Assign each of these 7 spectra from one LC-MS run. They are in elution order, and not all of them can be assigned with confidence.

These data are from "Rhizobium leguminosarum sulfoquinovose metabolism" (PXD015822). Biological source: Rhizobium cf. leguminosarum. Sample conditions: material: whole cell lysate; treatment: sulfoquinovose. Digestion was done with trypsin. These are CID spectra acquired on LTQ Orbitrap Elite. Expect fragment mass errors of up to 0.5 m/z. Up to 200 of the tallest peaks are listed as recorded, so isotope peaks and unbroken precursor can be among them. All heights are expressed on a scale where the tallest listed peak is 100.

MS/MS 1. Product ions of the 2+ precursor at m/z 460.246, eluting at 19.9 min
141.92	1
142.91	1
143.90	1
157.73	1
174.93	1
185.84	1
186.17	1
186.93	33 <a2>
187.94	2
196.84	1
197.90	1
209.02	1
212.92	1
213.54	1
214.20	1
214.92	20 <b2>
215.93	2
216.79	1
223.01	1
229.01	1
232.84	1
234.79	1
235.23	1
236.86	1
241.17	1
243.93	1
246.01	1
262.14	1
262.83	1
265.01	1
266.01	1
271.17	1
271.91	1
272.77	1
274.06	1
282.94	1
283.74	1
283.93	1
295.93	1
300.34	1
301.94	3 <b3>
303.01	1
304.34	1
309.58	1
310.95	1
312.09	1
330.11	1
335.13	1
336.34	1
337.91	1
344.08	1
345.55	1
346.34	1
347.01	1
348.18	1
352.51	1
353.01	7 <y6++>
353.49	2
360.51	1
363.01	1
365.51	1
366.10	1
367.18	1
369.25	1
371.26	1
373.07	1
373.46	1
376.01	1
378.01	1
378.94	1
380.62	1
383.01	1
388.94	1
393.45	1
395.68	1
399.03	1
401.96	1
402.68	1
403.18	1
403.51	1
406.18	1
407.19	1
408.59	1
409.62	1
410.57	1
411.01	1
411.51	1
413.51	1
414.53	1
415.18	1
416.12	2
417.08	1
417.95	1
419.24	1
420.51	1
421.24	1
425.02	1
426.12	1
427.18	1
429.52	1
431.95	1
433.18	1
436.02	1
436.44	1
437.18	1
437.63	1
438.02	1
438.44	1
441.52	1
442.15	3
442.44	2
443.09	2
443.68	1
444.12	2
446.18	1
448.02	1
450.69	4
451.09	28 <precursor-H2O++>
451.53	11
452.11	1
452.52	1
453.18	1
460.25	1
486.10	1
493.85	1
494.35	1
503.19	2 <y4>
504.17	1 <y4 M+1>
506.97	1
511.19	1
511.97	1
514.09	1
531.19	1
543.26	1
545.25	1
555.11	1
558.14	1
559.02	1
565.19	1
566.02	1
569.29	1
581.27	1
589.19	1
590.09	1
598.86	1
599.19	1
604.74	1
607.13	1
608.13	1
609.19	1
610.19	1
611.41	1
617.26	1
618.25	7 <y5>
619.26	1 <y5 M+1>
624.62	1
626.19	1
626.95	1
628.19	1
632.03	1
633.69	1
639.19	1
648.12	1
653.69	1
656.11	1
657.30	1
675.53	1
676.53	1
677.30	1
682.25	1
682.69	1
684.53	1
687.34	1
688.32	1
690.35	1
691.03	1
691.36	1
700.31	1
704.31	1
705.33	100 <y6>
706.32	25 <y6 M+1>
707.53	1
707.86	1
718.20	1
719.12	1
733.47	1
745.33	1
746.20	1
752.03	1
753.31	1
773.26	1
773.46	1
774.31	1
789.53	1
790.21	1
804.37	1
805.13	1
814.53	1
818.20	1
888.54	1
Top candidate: TISN[+0.9840]SIQR
Posterior probability: 85%
Other possibilities: TISNSIQ[+0.9840]R [10%]
These differ only in where the modification sits.
Calculated monoisotopic mass: 918.4771 Da | Backbone bonds with an ion: 3 of 7

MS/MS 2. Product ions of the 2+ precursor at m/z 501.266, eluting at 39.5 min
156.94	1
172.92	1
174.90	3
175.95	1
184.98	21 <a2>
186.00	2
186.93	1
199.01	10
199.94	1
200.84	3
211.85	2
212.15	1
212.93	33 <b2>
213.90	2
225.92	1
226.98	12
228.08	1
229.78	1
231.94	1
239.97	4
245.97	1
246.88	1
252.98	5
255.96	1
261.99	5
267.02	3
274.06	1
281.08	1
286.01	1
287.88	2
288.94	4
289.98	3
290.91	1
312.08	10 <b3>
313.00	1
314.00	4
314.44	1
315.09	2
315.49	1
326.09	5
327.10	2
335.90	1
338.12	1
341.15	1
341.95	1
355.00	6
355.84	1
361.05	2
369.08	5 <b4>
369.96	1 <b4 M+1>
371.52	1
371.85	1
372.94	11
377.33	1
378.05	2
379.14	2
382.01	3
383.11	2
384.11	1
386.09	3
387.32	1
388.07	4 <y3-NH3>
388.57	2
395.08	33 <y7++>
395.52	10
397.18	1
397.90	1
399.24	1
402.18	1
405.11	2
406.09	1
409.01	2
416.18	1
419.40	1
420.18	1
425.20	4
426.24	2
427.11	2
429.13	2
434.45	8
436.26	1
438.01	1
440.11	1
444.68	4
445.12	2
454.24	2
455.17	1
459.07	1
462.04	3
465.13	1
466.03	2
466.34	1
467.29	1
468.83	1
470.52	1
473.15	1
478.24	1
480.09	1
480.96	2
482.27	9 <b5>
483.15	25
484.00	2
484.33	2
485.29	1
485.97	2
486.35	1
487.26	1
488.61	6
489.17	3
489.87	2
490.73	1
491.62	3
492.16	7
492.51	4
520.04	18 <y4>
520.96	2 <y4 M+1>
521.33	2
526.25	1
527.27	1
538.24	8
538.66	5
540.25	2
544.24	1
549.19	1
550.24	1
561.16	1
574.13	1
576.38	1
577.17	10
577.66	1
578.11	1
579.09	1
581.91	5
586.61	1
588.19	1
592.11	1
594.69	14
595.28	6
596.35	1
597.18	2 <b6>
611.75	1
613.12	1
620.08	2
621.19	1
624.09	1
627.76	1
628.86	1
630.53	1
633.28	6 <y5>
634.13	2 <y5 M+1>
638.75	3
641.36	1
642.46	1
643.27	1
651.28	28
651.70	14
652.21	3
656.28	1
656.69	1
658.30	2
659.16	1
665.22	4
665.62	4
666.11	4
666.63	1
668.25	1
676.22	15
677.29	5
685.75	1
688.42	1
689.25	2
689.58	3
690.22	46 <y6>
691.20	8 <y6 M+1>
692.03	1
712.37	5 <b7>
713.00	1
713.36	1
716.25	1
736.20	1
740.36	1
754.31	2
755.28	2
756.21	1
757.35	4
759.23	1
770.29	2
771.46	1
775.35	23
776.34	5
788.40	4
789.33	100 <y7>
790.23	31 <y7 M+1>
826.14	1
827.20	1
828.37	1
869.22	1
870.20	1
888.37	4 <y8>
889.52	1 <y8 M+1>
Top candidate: IVVGLN[+0.9840]DDR
Posterior probability: 99%
Other possibilities: -
Calculated monoisotopic mass: 1000.5189 Da | Backbone bonds with an ion: 7 of 8

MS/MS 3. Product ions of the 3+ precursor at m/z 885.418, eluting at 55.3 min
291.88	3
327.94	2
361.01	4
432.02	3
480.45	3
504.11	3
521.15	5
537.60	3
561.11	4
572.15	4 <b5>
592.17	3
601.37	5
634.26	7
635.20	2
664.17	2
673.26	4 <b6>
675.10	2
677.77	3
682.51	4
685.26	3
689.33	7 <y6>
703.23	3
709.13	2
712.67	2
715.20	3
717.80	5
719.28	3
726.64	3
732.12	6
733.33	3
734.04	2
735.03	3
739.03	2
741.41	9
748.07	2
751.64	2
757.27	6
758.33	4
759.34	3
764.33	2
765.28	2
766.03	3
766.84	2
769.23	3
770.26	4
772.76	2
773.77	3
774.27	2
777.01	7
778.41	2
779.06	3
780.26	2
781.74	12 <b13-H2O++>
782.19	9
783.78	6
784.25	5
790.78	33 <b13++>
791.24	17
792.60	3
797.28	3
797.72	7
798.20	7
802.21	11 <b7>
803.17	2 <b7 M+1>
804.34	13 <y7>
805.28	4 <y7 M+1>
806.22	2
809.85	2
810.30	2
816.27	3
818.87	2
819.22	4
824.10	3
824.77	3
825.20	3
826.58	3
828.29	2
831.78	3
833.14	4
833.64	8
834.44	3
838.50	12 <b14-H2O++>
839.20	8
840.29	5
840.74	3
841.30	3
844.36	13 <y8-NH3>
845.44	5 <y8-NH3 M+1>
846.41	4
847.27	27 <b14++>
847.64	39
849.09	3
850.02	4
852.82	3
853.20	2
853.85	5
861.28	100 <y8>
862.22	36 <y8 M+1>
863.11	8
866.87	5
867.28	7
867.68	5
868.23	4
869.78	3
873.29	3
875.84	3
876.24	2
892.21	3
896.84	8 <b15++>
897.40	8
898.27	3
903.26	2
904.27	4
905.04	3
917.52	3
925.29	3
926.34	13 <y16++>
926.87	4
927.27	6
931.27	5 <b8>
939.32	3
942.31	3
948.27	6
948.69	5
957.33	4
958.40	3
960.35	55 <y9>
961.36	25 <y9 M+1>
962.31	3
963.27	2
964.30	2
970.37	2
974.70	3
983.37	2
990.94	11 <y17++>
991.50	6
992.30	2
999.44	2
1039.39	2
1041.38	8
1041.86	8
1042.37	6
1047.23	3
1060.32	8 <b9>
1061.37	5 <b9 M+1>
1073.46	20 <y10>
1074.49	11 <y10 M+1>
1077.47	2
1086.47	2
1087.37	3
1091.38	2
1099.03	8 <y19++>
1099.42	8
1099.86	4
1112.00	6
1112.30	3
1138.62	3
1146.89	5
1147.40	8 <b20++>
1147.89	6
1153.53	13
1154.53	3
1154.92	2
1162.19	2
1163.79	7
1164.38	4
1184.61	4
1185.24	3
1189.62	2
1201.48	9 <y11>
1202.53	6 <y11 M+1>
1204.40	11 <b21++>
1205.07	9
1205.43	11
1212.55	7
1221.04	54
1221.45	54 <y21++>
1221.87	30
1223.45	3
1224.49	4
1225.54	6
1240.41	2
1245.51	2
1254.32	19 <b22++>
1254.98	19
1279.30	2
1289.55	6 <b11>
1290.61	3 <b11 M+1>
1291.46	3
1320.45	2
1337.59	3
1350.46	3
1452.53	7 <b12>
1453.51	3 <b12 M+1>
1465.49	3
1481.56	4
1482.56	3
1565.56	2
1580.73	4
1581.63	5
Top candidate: LVDEDTEEEKTYQIVGDQEADVK isolated at M+1
Posterior probability: 98%
Other possibilities: -
Calculated monoisotopic mass: 2652.2290 Da | Backbone bonds with an ion: 17 of 22

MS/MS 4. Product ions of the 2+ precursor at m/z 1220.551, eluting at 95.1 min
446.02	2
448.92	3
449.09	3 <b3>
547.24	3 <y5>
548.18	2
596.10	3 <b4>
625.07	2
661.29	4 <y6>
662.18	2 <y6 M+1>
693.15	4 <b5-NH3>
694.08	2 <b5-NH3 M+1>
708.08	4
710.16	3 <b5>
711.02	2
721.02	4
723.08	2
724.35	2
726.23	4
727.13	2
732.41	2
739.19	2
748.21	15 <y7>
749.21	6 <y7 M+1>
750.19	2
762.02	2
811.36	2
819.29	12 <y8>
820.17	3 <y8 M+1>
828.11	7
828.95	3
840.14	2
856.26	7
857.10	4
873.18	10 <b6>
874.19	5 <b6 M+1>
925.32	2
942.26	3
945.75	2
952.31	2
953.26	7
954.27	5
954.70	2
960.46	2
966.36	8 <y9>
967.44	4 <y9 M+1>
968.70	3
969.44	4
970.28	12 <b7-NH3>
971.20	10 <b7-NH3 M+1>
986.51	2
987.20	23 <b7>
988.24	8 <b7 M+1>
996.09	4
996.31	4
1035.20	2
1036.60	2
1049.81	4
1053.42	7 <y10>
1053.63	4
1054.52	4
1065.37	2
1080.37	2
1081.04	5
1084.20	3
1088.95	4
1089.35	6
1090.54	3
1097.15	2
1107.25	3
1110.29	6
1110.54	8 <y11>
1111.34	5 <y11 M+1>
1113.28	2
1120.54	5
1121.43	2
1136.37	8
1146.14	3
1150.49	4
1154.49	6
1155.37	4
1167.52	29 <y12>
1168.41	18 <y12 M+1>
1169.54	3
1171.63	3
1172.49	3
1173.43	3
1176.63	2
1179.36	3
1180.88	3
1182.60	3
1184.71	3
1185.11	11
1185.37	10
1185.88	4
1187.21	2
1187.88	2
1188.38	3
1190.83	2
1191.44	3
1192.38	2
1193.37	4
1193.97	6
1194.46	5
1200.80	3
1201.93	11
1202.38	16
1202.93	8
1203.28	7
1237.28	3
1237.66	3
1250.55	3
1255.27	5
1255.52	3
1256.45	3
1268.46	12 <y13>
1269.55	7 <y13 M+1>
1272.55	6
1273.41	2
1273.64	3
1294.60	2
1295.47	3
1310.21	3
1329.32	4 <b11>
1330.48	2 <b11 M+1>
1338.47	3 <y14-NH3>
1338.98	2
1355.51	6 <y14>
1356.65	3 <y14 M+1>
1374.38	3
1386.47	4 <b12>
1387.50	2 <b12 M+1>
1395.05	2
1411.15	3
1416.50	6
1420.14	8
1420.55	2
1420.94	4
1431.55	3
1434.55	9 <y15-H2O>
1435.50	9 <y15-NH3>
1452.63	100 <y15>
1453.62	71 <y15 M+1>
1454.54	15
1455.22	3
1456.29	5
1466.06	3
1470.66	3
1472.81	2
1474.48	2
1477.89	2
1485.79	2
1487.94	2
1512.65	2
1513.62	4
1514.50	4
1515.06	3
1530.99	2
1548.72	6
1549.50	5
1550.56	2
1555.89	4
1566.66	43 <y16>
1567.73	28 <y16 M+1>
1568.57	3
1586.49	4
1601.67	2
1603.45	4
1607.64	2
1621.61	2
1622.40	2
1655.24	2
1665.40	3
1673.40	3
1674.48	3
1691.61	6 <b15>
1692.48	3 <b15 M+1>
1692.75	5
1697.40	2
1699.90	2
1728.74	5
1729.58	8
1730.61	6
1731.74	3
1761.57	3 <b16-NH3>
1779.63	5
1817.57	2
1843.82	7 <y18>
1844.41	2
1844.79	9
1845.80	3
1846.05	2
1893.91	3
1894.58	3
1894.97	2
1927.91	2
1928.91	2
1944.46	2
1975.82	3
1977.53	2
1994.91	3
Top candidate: FDWFNYNPSTGGSFASNTGLTR isolated at M+1
Posterior probability: 95%
Other possibilities: -
Calculated monoisotopic mass: 2438.0927 Da | Backbone bonds with an ion: 15 of 21

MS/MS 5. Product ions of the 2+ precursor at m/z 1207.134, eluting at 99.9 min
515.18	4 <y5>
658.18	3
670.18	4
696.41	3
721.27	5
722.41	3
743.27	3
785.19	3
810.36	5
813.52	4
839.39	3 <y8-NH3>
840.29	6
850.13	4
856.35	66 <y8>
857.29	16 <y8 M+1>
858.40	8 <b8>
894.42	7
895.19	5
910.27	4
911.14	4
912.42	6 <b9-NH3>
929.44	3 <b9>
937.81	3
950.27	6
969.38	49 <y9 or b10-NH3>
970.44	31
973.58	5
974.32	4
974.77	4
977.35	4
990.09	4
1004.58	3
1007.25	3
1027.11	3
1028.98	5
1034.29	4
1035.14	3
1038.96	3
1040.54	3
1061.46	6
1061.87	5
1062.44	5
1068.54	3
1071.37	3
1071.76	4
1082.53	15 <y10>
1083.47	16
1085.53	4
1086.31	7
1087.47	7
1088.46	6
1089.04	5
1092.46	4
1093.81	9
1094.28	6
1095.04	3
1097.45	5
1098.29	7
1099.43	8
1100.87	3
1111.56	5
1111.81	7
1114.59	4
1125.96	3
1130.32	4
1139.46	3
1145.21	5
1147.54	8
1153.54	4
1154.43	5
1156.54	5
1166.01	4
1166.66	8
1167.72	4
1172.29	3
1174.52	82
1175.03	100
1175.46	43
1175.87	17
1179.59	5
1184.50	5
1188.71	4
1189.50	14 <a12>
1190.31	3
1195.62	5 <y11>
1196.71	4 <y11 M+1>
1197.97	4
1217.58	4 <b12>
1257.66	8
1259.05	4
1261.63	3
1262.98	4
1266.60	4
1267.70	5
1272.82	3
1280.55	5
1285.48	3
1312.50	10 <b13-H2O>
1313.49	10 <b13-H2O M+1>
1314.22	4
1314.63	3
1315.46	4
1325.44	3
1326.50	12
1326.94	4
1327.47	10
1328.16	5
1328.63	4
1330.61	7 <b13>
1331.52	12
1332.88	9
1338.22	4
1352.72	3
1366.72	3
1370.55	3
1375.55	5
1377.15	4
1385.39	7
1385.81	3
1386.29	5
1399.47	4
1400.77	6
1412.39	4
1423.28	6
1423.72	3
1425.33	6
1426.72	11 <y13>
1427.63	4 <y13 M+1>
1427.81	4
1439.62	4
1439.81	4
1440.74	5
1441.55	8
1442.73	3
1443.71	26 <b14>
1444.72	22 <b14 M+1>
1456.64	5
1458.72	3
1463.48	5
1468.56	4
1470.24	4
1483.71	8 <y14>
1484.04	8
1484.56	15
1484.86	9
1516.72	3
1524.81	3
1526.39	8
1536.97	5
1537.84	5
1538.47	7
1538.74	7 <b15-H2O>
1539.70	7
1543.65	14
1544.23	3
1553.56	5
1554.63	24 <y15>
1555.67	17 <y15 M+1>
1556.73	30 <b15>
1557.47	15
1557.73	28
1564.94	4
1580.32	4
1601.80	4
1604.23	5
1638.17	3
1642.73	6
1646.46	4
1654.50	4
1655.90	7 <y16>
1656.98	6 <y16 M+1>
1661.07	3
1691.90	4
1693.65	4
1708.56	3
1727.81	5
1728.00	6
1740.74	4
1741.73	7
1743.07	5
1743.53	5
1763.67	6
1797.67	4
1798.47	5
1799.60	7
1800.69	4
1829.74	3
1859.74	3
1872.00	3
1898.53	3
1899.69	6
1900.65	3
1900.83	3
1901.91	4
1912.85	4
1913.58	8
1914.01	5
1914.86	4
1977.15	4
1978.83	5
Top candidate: QIMIEAATAGC[+57.0215]AIILPEDGVIAR isolated at M+1
Posterior probability: 90%
Other possibilities: -
Calculated monoisotopic mass: 2411.2553 Da | Backbone bonds with an ion: 9 of 22

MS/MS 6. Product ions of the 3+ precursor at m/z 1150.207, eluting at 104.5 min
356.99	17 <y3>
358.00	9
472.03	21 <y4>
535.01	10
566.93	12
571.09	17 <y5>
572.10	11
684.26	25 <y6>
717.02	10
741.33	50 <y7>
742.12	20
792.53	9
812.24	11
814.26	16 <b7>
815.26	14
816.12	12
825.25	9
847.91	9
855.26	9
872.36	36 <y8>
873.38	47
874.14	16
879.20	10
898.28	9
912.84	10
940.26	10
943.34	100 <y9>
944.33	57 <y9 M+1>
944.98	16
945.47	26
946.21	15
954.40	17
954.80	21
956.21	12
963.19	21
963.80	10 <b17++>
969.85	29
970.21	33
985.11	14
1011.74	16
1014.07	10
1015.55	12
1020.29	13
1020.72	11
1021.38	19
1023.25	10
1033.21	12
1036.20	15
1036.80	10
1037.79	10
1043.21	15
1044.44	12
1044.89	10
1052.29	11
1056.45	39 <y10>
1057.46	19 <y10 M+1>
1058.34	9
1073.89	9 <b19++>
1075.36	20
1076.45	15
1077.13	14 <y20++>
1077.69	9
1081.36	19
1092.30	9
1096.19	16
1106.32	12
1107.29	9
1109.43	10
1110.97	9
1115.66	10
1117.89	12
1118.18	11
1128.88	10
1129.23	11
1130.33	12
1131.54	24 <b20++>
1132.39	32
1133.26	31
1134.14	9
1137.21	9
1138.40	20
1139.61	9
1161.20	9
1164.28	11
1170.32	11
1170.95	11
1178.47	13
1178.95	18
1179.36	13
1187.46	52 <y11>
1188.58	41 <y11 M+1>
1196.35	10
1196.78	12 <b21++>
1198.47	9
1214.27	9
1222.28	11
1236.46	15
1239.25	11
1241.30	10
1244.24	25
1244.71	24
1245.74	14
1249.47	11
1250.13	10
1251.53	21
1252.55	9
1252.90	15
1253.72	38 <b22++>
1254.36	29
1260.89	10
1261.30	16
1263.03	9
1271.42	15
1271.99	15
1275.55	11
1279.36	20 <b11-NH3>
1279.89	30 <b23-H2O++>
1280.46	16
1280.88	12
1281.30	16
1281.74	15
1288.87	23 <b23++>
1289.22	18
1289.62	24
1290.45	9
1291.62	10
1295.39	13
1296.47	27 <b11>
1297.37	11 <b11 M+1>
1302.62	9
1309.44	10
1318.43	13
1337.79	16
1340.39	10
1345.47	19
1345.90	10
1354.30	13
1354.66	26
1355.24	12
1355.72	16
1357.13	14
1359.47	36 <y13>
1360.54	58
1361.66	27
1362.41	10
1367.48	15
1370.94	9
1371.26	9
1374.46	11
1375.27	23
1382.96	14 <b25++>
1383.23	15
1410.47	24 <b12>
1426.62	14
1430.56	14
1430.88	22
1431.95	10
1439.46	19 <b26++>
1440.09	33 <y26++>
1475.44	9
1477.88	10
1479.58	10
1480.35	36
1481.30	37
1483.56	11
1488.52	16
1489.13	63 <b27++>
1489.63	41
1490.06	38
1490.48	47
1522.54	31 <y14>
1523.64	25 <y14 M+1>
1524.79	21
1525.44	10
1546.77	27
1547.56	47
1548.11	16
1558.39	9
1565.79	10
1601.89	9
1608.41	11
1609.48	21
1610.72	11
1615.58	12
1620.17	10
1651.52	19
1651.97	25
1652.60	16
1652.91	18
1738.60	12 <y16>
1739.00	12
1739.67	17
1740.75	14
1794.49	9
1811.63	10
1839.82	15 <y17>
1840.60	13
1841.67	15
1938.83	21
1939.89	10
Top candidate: VLDKNEDN[+0.9840]FGYNAQTSEYGDMIAMGIVDPLK
Posterior probability: 30%
Other possibilities: VLDKNEDNFGYN[+0.9840]AQTSEYGDMIAMGIVDPLK [20%]; VLDKN[+0.9840]EDNFGYNAQTSEYGDMIAMGIVDPLK [15%]
These differ only in where the modification sits.

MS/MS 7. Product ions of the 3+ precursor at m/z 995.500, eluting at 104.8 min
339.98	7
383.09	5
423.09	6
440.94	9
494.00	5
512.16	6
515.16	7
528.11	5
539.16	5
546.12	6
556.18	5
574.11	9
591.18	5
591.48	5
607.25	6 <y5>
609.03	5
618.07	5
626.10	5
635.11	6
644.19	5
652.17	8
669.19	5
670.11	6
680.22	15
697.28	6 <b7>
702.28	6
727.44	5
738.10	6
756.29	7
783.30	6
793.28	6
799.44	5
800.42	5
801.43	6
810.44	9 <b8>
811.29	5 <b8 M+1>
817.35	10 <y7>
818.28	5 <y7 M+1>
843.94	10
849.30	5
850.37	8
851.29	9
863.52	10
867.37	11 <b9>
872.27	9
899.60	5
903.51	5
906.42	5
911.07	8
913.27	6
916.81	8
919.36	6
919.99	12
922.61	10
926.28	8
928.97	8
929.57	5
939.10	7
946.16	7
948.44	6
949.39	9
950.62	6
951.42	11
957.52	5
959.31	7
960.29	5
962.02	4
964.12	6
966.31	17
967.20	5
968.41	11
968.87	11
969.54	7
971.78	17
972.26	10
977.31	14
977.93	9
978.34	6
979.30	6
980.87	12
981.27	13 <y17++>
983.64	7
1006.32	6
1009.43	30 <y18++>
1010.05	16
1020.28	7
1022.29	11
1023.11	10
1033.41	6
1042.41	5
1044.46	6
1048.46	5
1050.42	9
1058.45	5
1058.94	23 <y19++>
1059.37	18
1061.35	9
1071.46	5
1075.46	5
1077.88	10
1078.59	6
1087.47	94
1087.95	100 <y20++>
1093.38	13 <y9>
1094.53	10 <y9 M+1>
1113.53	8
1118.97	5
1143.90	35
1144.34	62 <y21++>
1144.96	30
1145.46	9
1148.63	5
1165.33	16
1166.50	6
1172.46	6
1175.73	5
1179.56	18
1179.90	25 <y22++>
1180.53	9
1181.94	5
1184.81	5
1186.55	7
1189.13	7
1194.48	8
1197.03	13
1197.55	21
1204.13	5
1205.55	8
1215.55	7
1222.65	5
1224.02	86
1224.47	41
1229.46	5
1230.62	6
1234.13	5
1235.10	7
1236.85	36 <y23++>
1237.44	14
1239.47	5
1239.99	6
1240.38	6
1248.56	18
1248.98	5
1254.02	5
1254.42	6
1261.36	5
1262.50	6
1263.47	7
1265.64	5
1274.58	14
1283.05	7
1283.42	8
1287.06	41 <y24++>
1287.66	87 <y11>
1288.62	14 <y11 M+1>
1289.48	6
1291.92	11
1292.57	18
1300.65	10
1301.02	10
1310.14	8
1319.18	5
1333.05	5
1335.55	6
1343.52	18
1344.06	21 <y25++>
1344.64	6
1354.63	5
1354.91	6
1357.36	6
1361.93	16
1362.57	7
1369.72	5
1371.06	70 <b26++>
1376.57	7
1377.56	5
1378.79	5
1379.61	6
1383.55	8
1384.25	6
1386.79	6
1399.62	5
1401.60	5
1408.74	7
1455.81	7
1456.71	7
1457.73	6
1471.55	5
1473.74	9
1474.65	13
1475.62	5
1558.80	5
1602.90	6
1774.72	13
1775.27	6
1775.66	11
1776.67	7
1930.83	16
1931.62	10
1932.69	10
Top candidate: APEITNALGVGC[+57.0215]SIEAIGHFEPITFDPK isolated at M+1
Posterior probability: 99%
Other possibilities: -
Calculated monoisotopic mass: 2982.4797 Da | Backbone bonds with an ion: 14 of 27 | Protein: Zn-dependent hydrolase (HLI17_26230, A0A7Y2R9K7) | Protein positions: 311-338